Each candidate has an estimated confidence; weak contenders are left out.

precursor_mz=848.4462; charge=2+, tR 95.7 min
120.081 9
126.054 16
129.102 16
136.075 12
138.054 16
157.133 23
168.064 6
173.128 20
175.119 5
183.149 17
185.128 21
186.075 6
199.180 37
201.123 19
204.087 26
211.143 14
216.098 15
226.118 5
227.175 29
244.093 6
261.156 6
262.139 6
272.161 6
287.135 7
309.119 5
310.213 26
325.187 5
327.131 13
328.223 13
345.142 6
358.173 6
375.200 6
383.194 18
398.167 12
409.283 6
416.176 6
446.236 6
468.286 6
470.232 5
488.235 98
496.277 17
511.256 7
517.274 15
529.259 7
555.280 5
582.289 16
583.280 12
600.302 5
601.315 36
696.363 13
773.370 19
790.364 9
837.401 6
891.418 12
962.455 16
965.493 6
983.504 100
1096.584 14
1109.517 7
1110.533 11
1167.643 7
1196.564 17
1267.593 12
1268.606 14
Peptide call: ALENTAIPIGDLPEDK
Chance of being right: 99%
Not ruled out: none close
Modified residues: none
Elemental formula: C74H122N18O27
Calculated mass: 1694.8727 Da
Precursor mass error: +3.0 ppm
Backbone bonds with an ion: 8 of 15
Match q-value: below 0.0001
Residues the ladder does not order: A1-L2, E3-T5, P8-I9, G10-D11, P13-E14, D15-K16
Peak labels: 262.139 -> y2; 488.235 -> y4; 601.315 -> y5; 773.370 -> y7; 983.504 -> y9; 1096.584 -> y10; 1167.643 -> y11; 185.128 -> b2; 529.259 -> b5; 600.302 -> b6; 129.102 -> y1-H2O; 470.232 -> y4-H2O; 965.493 -> y9-H2O; 511.256 -> b5-H2O; 582.289 -> b6-H2O; 583.280 -> b6-NH3; 696.363 -> b7-NH3; 157.133 -> a2; 183.149 -> internal IP-CO; 211.143 -> internal IP; 216.098 -> internal NT; 244.093 -> internal EN; 287.135 -> internal NTA; 327.131 -> internal ENT-H2O; 345.142 -> internal ENT; 383.194 -> internal PIGD; 416.176 -> internal ENTA; 496.277 -> internal PIGDL
Likely interfering peptide: LITVASFATSADAANNK [z=2] - 227.175 -> b2; 261.156 -> y2; 328.223 -> b3; 375.200 -> y3; 446.236 -> y4; 517.274 -> y5; 790.364 -> y8; 891.418 -> y9; 962.455 -> y10; 1109.517 -> y11; 1267.593 -> y13

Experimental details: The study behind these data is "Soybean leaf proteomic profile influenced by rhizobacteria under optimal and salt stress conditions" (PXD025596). Organism of origin: Glycine max. Sample conditions: material: leaf; setting: growth chamber, vermiculite; time: 28 days after planting. Digested with trypsin. Tandem mass spectra were obtained on Q Exactive HF.